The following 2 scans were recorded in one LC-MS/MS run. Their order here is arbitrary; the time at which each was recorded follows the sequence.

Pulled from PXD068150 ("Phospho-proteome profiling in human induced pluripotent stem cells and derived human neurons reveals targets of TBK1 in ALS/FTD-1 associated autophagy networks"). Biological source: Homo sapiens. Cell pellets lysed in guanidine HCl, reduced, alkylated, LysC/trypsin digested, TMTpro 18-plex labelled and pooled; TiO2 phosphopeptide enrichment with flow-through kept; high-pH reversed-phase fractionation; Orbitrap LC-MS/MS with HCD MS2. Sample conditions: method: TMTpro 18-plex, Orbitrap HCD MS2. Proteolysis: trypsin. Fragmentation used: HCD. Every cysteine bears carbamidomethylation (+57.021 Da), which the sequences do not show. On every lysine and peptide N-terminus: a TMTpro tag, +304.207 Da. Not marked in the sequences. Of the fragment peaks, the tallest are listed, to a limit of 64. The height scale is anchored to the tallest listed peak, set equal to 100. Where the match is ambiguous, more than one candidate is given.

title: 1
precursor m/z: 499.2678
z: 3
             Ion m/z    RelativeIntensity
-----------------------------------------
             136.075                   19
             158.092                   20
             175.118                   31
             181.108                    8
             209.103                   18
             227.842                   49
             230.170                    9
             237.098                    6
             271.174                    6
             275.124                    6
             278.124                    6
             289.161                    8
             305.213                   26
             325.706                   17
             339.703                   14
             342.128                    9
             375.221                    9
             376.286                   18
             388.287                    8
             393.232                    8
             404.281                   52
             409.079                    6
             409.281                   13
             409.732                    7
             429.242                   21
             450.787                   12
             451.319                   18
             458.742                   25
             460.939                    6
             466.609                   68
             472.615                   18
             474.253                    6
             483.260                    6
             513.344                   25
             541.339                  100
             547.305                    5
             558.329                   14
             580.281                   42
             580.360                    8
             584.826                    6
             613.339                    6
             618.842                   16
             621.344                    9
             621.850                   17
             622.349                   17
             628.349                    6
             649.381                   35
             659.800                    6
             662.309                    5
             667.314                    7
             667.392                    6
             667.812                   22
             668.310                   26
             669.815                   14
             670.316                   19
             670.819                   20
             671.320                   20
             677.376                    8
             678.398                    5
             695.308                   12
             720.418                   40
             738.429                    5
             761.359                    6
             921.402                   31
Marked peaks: [(451.319, "y1"), (580.360, "y2"), (404.281, "b1"), (541.339, "b2"), (271.174, "b2++"), (678.398, "b3"), (339.703, "b3++"), (375.221, "b4++"), (649.381, "y3-H3PO4"), (720.418, "y4-H3PO4"), (429.242, "y5-H3PO4++"), (409.732, "b5-H3PO4++"), (474.253, "b6-H3PO4++"), (376.286, "a1"), (513.344, "a2"), (466.609, "precursor-H3PO4+++"), (305.213, "whole tag")]
Putative peptide: VHHAS(ph)EK
ID confidence: very strong
Alternative assignments: none in contention
Probably mixed in: NRPEDYQGGR, 3+, precursor 499.26. Ions: y1 175.118, y3 289.161, y5 580.281, y6 695.308, y8 921.402
Elution time: 66.9 minutes

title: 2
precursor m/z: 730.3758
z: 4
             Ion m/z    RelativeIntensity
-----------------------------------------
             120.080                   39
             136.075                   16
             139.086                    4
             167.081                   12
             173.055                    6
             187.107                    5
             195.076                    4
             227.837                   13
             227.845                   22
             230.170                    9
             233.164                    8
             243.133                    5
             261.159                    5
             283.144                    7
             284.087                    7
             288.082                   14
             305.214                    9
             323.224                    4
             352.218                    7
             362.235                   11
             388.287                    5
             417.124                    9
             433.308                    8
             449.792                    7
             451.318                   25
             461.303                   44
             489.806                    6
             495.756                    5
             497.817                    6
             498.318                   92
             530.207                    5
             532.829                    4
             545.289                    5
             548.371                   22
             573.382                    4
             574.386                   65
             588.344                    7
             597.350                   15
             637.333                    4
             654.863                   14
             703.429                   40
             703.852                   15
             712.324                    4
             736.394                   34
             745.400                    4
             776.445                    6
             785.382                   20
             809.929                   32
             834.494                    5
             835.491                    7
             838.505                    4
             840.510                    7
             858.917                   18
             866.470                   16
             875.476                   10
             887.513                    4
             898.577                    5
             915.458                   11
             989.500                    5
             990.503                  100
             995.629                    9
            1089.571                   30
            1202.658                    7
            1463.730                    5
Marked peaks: [(451.318, "y1"), (548.371, "y2"), (898.577, "y5"), (449.792, "y5++"), (995.629, "y6"), (498.318, "y6++"), (703.852, "y9++"), (785.382, "y10++"), (858.917, "y11++"), (915.458, "y12++"), (362.235, "b1"), (461.303, "b2"), (574.386, "b3"), (703.429, "b4"), (875.476, "b6"), (990.503, "b7"), (1089.571, "b8"), (1202.658, "b9"), (489.806, "y6-NH3++"), (532.829, "y7-H3PO4++"), (597.350, "y8-H3PO4++"), (637.333, "y8-H2O++"), (654.863, "y9-H3PO4++"), (736.394, "y10-H3PO4++"), (809.929, "y11-H3PO4++"), (866.470, "y12-H3PO4++"), (433.308, "a2"), (173.055, "int(GD)"), (233.164, "int(LF-CO)"), (243.133, "int(LE)"), (261.159, "int(LF)"), (288.082, "int(GDD)"), (417.124, "int(EGDD)"), (120.080, "imm. F"), (136.075, "imm. Y"), (305.214, "whole tag")]
Putative peptide: GVLEGDDVLFYDES(ph)PPPRPK
ID confidence: very strong
Alternative assignments: none in contention
Elution time: 179.4 minutes